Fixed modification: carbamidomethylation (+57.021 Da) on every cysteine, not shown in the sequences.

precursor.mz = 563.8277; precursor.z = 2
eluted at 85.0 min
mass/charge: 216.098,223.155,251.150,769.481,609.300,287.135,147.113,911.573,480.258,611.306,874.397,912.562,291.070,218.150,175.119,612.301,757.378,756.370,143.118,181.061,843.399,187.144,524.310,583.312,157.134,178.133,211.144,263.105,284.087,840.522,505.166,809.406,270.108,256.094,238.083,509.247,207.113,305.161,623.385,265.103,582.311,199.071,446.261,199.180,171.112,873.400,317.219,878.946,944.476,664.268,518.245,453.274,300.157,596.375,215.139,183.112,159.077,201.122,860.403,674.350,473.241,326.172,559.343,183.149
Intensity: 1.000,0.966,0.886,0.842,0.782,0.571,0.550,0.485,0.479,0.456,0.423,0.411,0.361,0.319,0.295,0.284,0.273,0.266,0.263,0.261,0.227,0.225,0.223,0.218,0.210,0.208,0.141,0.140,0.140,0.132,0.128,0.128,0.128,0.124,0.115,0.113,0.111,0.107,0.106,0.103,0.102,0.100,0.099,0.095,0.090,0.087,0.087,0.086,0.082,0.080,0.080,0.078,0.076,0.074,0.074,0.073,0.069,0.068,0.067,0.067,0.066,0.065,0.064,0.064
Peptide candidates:
  SQAAPLLEAVK: 98%
Chemical formula: C50H87N13O16
Calculated monoisotopic mass: 1125.6394 Da
Precursor error: +1.3 ppm
Explained intensity: 26%
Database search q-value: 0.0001
Source protein: Protease (B9G79_05830, A0A1Z3N6U0)
Residues: 240-250
Taxon: Bdellovibrio bacteriovorus
Measured neutral mass: 1125.641 Da
Order not fixed by the main ion series: S1-Q2, P5-L6, A9-V10
Annotation: 147.113: y1; 317.219: y3; 446.261: y4; 559.343: y5; 769.481: y7; 840.522: y8; 216.098: b2; 287.135: b3; 199.071: b2-NH3; 270.108: b3-NH3; 300.157: internal EAV; 524.310: internal PLLEA

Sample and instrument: Conditions of this sample: organism: Bdellovibrio bacteriovorus; material: cells; extract: whole cell extract; method: Q Exactive, HCD, 120 min gradient. Proteins were cut into peptides with trypsin. Peptide fragmentation: HCD.